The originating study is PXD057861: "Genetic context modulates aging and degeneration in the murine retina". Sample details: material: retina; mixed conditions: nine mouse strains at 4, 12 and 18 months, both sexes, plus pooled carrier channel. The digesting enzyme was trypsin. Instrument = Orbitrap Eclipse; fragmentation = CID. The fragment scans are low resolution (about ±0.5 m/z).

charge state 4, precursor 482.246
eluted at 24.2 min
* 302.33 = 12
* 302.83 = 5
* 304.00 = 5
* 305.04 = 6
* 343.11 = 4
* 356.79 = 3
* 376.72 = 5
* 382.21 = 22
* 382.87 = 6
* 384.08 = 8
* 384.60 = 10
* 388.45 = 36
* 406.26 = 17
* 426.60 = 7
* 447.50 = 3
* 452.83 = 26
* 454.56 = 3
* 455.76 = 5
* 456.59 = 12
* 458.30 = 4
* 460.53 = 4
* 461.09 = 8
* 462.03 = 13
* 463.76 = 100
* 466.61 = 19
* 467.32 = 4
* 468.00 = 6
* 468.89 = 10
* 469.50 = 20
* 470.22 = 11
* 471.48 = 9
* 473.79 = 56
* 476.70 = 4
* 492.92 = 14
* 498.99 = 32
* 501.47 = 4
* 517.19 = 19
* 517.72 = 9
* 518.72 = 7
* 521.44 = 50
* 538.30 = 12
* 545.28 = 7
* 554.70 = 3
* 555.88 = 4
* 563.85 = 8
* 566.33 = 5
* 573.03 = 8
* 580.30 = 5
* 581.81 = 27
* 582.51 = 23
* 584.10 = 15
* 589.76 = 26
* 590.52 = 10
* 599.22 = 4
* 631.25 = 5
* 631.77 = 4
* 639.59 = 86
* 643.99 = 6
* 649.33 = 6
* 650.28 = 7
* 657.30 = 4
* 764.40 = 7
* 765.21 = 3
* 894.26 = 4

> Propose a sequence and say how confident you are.
[+304.2071]-TDQDEEHC[+57.0215]RK[+304.2071]
Posterior probability: 0.99

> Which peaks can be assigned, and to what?
y4++	452.83
y5++ +E	517.19
y6++ +E	581.81
y6+++	388.45
y7++ +D	639.59
y8+++ +Q	469.50
b1+ +[+304.2071]-T	406.26
b2+ +D	521.44
b3+ +Q	649.33
b4+ +D	764.40
b7++ +EEH	580.30
b4+ M+1	765.21

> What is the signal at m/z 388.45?
That peak, m/z 388.45, is y6+++: the last 6 residues (EEHCRK), charge 3+.